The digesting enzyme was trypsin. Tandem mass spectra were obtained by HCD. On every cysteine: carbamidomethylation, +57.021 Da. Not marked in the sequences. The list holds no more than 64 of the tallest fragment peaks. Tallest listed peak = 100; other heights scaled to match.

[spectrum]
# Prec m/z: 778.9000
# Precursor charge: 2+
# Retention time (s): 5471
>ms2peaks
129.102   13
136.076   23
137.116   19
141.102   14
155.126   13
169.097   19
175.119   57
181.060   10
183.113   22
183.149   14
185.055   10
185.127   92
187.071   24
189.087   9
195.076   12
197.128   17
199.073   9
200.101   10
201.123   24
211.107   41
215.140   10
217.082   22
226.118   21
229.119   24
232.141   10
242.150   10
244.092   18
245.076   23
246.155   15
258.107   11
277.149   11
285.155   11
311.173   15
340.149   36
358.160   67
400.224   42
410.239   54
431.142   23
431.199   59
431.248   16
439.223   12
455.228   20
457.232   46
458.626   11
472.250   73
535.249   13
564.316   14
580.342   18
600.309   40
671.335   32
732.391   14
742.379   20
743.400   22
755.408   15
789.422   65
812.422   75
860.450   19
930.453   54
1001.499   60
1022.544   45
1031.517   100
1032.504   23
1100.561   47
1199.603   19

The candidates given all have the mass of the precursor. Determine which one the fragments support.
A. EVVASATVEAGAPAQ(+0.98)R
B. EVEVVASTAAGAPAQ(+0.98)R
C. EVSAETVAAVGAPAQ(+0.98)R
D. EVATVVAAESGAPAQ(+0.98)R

B, i.e. EVEVVASTAAGAPAQ(+0.98)R. Matched b and y fragment ions: 5 for A, 11 for B, 4 for C and 4 for D.

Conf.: 0.99
Peak assignments: 175.119 (y1), 472.250 (y4), 600.309 (y6), 671.335 (y7), 742.379 (y8), 930.453 (y10), 1001.499 (y11), 1100.561 (y12), 229.119 (b2), 358.160 (b3), 457.232 (b4), 455.228 (y4-NH3), 211.107 (b2-H2O), 340.149 (b3-H2O), 439.223 (b4-H2O), 201.123 (a2), 200.101 (int(AAG)), 226.118 (int(GAP))